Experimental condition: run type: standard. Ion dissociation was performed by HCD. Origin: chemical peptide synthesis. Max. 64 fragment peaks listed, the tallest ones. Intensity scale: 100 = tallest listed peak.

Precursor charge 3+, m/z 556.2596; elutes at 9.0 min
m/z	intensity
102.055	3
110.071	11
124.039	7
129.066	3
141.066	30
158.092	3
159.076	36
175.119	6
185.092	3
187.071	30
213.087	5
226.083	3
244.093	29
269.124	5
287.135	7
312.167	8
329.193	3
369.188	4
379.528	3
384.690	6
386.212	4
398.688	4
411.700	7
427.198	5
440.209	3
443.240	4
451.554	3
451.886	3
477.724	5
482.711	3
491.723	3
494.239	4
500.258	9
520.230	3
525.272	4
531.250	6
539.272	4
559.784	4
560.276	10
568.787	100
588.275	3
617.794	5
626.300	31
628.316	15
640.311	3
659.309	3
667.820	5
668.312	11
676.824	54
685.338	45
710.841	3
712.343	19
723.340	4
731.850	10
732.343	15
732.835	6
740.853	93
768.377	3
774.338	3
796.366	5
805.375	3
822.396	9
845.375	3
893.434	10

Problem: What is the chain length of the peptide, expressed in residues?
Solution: 19 residues long.

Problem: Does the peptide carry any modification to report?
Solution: Negative.

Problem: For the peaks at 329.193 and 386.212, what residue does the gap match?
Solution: The difference is 57.019, which corresponds to glycine (G), residue mass 57.021.

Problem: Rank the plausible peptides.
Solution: GEGATDSRAHGAGGGGPGR
Assignment confidence: 99%

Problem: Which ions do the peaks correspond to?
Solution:
- y13 2+, 568.787
- y17 2+, 740.853
- y15 2+, 676.824
- y9, 685.338
- a2, 159.076
- y14 2+, 626.300
- b2, 187.071
- b3, 244.093
- y16 2+, 712.343
- y17-NH3 2+, 732.343
- y8, 628.316
- imm H, 110.071
- y9-NH3, 668.312
- y13-NH3 2+, 560.276
- y17-H2O 2+, 731.850
- y11, 893.434
- y10, 822.396
- y6, 500.258
- y3-NH3, 312.167
- y10 2+, 411.700
- y1, 175.119
- y15-H2O 2+, 667.820
- int(GGGP), 269.124
- y18-H2O 2+, 796.366
- y13-H2O 2+, 559.784
- y17 3+, 494.239
- y5, 443.240
- y12 2+, 525.272
- y4-NH3, 369.188
- y4, 386.212
- b10-H2O 2+, 482.711
- y3, 329.193
- y18 2+, 805.375
- b8, 774.338
- int(GA), 129.066
- y1-NH3, 158.092
- b3-H2O, 226.083
- b9, 845.375
- b11 2+, 520.230
- b10 2+, 491.723
- imm E, 102.055